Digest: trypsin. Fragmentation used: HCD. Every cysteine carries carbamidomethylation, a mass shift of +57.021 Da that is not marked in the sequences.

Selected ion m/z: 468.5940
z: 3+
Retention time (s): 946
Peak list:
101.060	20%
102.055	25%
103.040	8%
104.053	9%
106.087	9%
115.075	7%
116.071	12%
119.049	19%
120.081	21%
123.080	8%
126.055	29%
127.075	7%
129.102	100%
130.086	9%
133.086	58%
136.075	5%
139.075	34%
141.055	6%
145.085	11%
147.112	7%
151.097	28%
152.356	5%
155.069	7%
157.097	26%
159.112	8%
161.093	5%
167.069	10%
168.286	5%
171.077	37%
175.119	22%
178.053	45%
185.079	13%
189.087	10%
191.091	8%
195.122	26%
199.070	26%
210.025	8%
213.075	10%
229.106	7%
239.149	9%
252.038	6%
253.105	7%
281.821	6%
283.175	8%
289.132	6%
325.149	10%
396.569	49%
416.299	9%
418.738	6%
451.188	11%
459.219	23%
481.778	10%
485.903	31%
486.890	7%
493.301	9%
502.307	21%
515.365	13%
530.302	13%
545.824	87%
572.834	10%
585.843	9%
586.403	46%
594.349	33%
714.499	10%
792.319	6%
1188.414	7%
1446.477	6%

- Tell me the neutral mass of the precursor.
  The value is 1402.760 Da, the product of (m/z − 1.00728) and 3.

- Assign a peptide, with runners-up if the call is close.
    ESPSGTMKAVLRK, 99%

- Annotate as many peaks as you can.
  y1 at 147.112, y3 at 416.299, y4 at 515.365, y5 at 586.403, y6 at 714.499, y9++ at 502.307, y10++ at 545.824, y11++ at 594.349, y11+++ at 396.569, y1-H2O at 129.102, y1-NH3 at 130.086, y9-H2O++ at 493.301, y11-NH3++ at 585.843, b2-H2O at 199.070, a1 at 102.055, a2 at 189.087, imm M at 104.053